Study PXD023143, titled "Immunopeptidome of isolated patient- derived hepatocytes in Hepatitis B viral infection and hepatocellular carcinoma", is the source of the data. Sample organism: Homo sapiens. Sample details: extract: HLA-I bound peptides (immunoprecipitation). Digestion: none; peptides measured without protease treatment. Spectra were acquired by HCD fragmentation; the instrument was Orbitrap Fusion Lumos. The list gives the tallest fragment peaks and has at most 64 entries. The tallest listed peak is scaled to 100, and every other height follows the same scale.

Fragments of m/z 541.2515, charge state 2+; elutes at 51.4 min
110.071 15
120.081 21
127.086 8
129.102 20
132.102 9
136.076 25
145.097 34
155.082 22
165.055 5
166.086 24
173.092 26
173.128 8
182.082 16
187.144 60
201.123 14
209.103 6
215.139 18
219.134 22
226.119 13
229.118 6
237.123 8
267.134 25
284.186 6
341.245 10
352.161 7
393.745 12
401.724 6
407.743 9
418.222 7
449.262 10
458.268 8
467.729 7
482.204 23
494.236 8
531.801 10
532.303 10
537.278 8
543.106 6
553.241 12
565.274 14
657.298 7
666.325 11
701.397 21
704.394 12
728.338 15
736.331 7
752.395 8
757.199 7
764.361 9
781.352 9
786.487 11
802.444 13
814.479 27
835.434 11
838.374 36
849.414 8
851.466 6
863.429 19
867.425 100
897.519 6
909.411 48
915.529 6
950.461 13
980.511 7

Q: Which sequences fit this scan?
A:
* ATAGDIAHYY [confident]

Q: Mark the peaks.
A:
110.071,Imm-H
136.076,Imm-Y
145.097,a2
155.082,b2-H2O
173.092,b2
182.082,y1
226.119,b3-H2O
482.204,y3
553.241,y4
666.325,y5
781.352,y6
838.374,y7
909.411,y8

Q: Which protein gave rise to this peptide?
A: Oxidative stress-induced growth inhibitor 1 (OSGIN1, Q9UJX0), residues 170 to 179.